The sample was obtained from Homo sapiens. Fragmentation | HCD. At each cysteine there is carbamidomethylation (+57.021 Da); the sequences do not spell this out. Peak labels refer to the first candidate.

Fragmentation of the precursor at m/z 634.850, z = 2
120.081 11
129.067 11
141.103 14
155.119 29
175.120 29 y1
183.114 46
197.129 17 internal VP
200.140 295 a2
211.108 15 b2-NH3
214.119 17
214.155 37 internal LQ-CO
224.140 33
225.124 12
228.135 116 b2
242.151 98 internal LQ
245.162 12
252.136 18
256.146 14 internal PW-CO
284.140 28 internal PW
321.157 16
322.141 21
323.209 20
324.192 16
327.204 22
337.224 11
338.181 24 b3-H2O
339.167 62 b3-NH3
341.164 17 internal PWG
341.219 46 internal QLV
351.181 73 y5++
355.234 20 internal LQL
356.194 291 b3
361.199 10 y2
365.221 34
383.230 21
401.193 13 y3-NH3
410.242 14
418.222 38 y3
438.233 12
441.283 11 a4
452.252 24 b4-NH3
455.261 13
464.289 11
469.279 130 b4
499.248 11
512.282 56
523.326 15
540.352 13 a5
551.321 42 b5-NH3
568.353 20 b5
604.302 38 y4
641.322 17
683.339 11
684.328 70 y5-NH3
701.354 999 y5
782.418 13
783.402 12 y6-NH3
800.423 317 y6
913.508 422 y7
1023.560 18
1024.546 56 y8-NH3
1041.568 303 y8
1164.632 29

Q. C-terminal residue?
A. It is arginine (R).

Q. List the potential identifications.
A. NLQLVPWGWR - almost certain, 99%